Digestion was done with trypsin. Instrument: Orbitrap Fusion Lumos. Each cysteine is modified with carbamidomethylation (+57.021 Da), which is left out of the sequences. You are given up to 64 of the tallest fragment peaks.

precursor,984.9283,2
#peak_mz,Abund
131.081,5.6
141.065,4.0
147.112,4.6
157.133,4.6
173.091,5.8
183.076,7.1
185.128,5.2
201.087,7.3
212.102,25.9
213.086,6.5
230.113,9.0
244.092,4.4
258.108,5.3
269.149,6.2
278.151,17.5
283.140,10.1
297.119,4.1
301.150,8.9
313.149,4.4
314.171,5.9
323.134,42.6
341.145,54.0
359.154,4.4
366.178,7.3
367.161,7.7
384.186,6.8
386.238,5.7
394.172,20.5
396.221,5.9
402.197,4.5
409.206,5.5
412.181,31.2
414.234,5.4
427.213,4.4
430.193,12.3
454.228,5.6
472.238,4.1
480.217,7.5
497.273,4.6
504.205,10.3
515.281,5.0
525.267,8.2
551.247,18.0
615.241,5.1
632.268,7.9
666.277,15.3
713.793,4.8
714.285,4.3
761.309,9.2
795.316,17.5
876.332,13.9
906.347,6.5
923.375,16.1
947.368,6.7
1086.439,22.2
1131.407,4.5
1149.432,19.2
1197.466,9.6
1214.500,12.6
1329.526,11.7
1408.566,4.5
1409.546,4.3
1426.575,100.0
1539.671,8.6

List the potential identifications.
EAGTALPDQYQEDASDMK (secure, 99%)

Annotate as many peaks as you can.
m/z 1426.575: y12
m/z 341.145: b4-H2O
m/z 412.181: b5-H2O
m/z 1086.439: y9
m/z 551.247: y5
m/z 278.151: y2
m/z 795.316: y7
m/z 923.375: y8
m/z 666.277: y6
m/z 1214.500: y10
m/z 430.193: b5
m/z 1329.526: y11
m/z 504.205: int PDQY
m/z 1197.466: y10-NH3
m/z 761.309: int PDQYQE
m/z 230.113: a3
m/z 301.150: int AGTA
m/z 1539.671: y13
m/z 525.267: b6-H2O
m/z 632.268: int PDQYQ
m/z 480.217: y4
m/z 201.087: b2
m/z 183.076: b2-H2O
m/z 906.347: y8-NH3
m/z 213.086: int PD
m/z 173.091: a2
m/z 454.228: int LPDQ
m/z 258.108: b3
m/z 185.128: int AL
m/z 713.793: y12^2
m/z 157.133: int AL-CO
m/z 147.112: y1
m/z 1408.566: y12-H2O
m/z 402.197: a5
m/z 244.092: int DQ
m/z 359.154: b4
m/z 1409.546: y12-NH3

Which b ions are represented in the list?
b2, b3, b4 and b5.